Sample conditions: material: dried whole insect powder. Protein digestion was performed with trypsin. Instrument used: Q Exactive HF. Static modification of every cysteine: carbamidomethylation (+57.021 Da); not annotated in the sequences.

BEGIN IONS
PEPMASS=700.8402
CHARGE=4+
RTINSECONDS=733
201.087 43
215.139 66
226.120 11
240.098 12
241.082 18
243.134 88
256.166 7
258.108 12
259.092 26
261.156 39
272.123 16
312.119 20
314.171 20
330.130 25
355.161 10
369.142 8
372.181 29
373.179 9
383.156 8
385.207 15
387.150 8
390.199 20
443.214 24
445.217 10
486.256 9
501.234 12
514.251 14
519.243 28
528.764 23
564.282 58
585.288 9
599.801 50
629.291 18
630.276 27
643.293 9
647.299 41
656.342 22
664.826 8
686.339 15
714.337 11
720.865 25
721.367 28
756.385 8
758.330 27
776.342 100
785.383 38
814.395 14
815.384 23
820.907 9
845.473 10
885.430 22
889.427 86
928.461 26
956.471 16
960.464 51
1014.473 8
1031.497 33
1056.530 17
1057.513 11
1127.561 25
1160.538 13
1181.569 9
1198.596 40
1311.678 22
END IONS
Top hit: LEAEKDELQAALEEAEAALEQEENK (99%)
Molecular formula: C117H190N30O49
Bonds covered: 21 of 24
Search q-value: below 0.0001
Precursor neutral mass: 2799.332 Da
Stretches of unproven order: L1-E2, K5-D6, N24-K25
Assigned peaks: 201.087 internal-EA, 215.139 a2, 240.098 internal-EQ-H2O, 241.082 internal-EE-H2O, 243.134 b2, 256.166 internal-AAL, 258.108 internal-EQ, 259.092 internal-EE, 261.156 y2, 272.123 internal-AEA, 312.119 internal-EAE-H2O, 314.171 b3, 330.130 internal-EAE, 369.142 internal-EQE-H2O, 385.207 internal-AALE, 387.150 internal-EQE, 390.199 y3, 443.214 b4, 445.217 y7^2, 486.256 internal-KDEL, 501.234 y4-H2O, 519.243 y4, 528.764 b9^2, 564.282 b10^2, 599.801 b11^2, 629.291 y5-H2O, 630.276 y5-NH3, 647.299 y5, 656.342 b12^2, 686.339 b6, 720.865 b13^2, 721.367 b13^2 M+1, 758.330 y6-H2O, 776.342 y6, 785.383 b14^2, 815.384 b7, 820.907 b15^2, 885.430 b16^2, 889.427 y7, 928.461 b8, 956.471 b18^2, 960.464 y8, 1014.473 y9-NH3, 1031.497 y9, 1056.530 b9, 1127.561 b10, 1160.538 y10, 1181.569 b11-NH3, 1198.596 b11, 1311.678 b12